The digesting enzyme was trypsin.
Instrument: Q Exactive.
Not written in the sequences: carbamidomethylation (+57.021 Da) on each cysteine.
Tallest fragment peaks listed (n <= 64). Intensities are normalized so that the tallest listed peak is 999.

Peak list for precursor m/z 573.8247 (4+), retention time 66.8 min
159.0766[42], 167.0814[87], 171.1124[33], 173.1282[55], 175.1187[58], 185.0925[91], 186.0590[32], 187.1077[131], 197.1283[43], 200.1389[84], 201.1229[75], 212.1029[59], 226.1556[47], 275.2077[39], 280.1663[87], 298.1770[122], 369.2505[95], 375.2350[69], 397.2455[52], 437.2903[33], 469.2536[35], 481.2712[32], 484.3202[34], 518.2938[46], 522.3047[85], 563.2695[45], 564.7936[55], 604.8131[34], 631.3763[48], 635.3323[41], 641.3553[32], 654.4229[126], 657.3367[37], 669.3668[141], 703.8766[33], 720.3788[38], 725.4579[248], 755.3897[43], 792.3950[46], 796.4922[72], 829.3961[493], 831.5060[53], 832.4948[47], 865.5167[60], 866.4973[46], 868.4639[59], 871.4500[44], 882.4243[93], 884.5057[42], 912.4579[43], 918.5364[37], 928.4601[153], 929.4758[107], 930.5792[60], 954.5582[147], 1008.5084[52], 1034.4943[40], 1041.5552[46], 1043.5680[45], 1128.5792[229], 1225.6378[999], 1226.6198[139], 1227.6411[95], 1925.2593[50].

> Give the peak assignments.
159.0766: internal AS
167.0814: internal PS-H2O
171.1124: internal LG
185.0925: internal PS
200.1389: y2-H2O
201.1229: y2-NH3
280.1663: internal LPS-H2O
298.1770: internal LPS
397.2455: internal PSLV
469.2536: y4
484.3202: b4
564.7936: y10 2+
604.8131: y11-NH3 2+
654.4229: b6
669.3668: y6
725.4579: b7
796.4922: b8
829.3961: y7
865.5167: b9-H2O
866.4973: b9-NH3
928.4601: y8
954.5582: b10
1041.5552: y9
1128.5792: y10
1225.6378: y11

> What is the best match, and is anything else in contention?
1) KILELGAASALPSLVCSLNHAK (0.99)

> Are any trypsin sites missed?
1 missed, following K1.